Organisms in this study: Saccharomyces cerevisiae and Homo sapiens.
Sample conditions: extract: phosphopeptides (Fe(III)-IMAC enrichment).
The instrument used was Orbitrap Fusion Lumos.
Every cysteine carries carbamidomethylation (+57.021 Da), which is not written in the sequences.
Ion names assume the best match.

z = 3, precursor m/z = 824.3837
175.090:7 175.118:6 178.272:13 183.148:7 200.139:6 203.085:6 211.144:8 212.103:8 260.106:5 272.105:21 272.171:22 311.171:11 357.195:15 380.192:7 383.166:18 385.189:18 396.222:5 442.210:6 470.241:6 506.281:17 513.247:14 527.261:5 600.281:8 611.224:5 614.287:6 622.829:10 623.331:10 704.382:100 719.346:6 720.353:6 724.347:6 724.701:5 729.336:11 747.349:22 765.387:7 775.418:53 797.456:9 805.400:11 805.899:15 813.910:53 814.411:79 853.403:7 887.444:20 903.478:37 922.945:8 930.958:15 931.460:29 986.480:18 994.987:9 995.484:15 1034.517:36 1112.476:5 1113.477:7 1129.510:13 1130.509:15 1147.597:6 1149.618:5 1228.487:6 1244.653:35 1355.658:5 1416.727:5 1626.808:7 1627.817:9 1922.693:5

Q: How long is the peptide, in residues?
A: Residue count: 22.

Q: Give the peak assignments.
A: 704.382 (y(6)), 814.411 (y(15) 2+ isotope), 775.418 (y(7)), 813.910 (y(15) 2+), 903.478 (y(8)), 1034.517 (y(9)), 1244.653 (y(11)), 931.460 (y(17) 2+ isotope), 747.349 (b(7)-H3PO4), 272.171 (y(2)), 272.105 (b(3)-H3PO4), 887.444 (y(16) 2+), 385.189 (b(4)-H3PO4), 986.480 (y(18)-NH3 2+), 383.166 (int PNGN), 506.281 (y(4)), 805.899 (y(15)-NH3 2+ isotope), 930.958 (y(17) 2+), 995.484 (y(18) 2+ isotope), 1130.509 (b(11)-H3PO4 isotope), 513.247 (b(5)-H3PO4), 1129.510 (b(11)-H3PO4), 805.400 (y(15)-NH3 2+), 623.331 (y(11) 2+ isotope), 622.829 (y(11) 2+), 1627.817 (y(15) isotope), 994.987 (y(18) 2+), 212.103 (int PN), 211.144 (int PL), 600.281 (b(6)-H3PO4), 175.090 (a(2)), 765.387 (y(14) 2+), 183.148 (int PL-CO), 1626.808 (y(15)), 203.085 (b(2)), 175.118 (y(1)), 470.241 (int PLMQ), 1147.597 (y(10)), 260.106 (int MQ), 611.224 (b(5))

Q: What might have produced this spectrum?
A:
#1 AMS(ph)LQSFPNGNPLMQAPTPHPR	almost certain